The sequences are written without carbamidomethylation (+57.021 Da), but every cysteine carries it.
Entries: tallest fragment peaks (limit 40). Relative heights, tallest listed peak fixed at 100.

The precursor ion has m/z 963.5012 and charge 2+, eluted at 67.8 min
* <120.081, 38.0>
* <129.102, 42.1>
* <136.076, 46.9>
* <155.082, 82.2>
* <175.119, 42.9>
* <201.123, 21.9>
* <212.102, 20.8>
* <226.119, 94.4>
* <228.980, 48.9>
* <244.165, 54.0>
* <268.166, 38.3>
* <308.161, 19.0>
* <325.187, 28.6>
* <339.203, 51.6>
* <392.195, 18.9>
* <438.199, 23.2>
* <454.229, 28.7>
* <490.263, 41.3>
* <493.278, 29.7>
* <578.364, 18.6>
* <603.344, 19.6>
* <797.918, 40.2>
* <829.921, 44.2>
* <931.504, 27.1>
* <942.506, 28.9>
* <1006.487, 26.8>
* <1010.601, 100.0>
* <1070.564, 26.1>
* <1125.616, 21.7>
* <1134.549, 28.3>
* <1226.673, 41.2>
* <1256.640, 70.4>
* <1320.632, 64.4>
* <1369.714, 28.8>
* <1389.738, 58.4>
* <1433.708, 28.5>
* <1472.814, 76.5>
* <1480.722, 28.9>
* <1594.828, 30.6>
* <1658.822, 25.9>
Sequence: PAGPDVYTDPNLIIVEGR
Estimated probability: 90%
PTMs: none | Theoretical neutral mass: 1924.9894 Da | Observed mass: 1924.988 Da | Termini: one end was not made by the enzyme
Peak identities: imm(Y) at 136.076 | y1 at 175.119 | b3 at 226.119 | internal-PNL at 325.187 | b5 at 438.199 | y9 at 1010.601 | y11 at 1226.673 | y12 at 1389.738

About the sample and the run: Sample details: organism: Metallosphaera javensis and Candidatus Micrarchaeota ARM-1; material: whole cells; treatment: co-culture with symbiont ARM-1. The protein sample was treated with trypsin for digestion. Fragmentation by HCD; spectra measured on Orbitrap Exploris 480.